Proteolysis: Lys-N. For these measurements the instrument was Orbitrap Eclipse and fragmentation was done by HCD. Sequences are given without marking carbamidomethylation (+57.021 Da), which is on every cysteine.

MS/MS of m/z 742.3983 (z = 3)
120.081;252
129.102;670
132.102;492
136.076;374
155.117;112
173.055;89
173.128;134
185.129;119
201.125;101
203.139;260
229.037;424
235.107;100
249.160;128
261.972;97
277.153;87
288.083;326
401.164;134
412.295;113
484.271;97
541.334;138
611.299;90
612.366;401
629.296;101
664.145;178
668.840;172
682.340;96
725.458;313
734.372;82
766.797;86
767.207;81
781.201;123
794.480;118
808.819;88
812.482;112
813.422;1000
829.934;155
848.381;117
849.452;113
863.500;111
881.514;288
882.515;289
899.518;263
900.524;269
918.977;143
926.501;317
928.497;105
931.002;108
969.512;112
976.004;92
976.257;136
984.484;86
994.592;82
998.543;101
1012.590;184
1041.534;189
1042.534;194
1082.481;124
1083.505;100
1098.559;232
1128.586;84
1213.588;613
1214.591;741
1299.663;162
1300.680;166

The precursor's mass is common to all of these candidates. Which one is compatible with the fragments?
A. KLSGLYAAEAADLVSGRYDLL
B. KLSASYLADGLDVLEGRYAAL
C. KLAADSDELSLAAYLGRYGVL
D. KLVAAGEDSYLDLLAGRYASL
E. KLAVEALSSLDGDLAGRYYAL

KLAVEALSSLDGDLAGRYYAL, choice E. Matched fragment ions of the b and y series: 1 for A, 2 for B, 2 for C, 2 for D and 15 for E.

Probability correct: 99%
Fragment assignments: y1 at 132.102, y2 at 203.139, y7 at 813.422, y8 at 926.501, y9 at 1041.534, y10 at 1098.559, y11 at 1213.588, b4 at 412.295, b5 at 541.334, b6 at 612.366, b7 at 725.458, b8 at 812.482, b9 at 899.518, b10 at 1012.590, b13 at 1299.663, y2-18 at 185.129, b8-18 at 794.480, b9-18 at 881.514, b10-18 at 994.592, DG internal at 173.055, LS-28 internal at 173.128, LS internal at 201.125, YA internal at 235.107, DGD internal at 288.083, LDGD internal at 401.164, Y immonium at 136.076, b9-18 M+1 at 882.515, b9 M+1 at 900.524, y9 M+1 at 1042.534, y11 M+1 at 1214.591